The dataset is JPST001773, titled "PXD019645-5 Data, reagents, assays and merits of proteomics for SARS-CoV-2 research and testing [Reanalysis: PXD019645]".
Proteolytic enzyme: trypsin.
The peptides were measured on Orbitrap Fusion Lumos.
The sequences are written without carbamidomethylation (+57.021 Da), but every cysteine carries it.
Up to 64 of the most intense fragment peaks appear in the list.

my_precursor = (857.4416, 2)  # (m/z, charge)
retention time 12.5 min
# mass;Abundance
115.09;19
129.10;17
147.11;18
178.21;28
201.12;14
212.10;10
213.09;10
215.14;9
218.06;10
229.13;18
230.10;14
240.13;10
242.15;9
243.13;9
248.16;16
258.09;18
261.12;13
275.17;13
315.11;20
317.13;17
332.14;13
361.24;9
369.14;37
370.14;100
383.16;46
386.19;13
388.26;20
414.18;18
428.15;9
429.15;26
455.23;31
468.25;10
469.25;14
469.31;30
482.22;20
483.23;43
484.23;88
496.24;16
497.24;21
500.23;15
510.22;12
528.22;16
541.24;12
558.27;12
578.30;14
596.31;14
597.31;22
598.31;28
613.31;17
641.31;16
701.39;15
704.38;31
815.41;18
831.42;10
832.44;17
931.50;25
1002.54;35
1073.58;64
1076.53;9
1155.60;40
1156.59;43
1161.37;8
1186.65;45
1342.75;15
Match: GGPCGVLAAVQGCVLQK (prob. 99%)
PTMs: only the fixed ones
Molecular formula: C72H124N22O22S2
Precursor mass error: -0.9 ppm
Share of listed intensity explained: 37%
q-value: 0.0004
Measured neutral mass: 1712.869 Da
What each peak is: {"y1-18": 129.10, "y1": 147.11, "b3": 212.10, "int AAV": 242.15, "y2": 275.17, "int GPC": 315.11, "int CGV": 317.13, "y3": 388.26, "int PCGV": 414.18, "b5": 429.15, "y4-18": 469.31, "a6": 500.23, "b6-18": 510.22, "b6": 528.22, "a7": 613.31, "b7": 641.31, "y6": 704.38, "y7-17": 815.41, "y7": 832.44, "y8": 931.50, "y9": 1002.54, "y10": 1073.58, "y11": 1186.65, "y13": 1342.75}